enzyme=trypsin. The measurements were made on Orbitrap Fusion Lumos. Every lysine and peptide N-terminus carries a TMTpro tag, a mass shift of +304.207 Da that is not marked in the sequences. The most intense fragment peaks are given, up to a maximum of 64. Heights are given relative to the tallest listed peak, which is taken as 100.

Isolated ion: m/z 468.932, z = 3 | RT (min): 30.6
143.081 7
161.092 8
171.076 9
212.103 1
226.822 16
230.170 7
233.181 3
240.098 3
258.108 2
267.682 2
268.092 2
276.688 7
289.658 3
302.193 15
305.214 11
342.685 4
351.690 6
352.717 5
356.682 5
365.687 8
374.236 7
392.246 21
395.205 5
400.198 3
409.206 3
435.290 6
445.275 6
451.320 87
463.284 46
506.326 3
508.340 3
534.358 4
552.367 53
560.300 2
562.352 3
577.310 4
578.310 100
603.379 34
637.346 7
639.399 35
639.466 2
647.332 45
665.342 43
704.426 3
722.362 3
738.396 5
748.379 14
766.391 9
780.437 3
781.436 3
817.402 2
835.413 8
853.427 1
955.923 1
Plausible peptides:
  SADSTSTK: 99%
Modified residues: only the fixed ones
Chemical formula: C46[13C]14H103N11[15N]4O22
Residues the ladder does not order: none
Annotated peaks:
451.320  y_1
552.367  y_2
276.688  y_2++
639.399  y_3
392.246  b_1
463.284  b_2
578.310  b_3
665.342  b_4
766.391  b_5
853.427  b_6
534.358  y_2-H2O
267.682  y_2-H2O++
445.275  b_2-H2O
560.300  b_3-H2O
647.332  b_4-H2O
748.379  b_5-H2O
835.413  b_6-H2O
435.290  a_2
637.346  a_4
738.396  a_5
305.214  cleaved tag